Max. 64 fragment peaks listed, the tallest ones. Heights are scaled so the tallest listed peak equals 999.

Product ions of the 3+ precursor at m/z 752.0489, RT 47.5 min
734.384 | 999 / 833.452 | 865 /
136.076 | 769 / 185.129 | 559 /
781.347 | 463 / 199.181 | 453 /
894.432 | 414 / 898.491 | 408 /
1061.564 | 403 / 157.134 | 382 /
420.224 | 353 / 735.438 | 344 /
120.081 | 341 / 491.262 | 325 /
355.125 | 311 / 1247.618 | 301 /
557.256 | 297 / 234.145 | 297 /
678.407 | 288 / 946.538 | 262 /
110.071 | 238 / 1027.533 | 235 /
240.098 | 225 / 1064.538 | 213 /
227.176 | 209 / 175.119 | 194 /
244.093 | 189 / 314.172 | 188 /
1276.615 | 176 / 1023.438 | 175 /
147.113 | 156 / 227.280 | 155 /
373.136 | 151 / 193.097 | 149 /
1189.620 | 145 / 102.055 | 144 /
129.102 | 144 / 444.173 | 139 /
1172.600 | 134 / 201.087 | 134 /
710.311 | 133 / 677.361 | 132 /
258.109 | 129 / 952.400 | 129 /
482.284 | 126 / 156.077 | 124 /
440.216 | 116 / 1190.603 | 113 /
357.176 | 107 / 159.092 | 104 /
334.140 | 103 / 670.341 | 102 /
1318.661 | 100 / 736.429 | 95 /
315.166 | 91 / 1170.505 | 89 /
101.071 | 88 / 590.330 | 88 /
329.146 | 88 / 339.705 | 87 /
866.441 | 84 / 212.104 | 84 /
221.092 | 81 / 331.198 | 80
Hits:
- HSQEIDAILGYEYGPVAVHR 0.99
Monoisotopic mass: 2253.1178 Da | Precursor error: +3.1 ppm | Share of listed intensity explained: 29% | Backbone bonds with an ion: 10 of 19 | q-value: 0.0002 | Measured neutral mass: 2253.125 Da
Peaks accounted for: 101.07 [imm(Q)], 102.06 [imm(E)], 110.07 [imm(H)], 136.08 [imm(Y)], 175.12 [y1], 339.71 [y6++], 482.28 [y4], 678.41 [y6], 710.31 [b6], 781.35 [b7], 866.44 [a8], 894.43 [b8], 898.49 [y8], 1027.53 [y9], 1064.54 [b10], 1190.60 [y10], 1247.62 [y11]

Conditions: Enzyme used for proteolysis: trypsin. Fragmentation by HCD.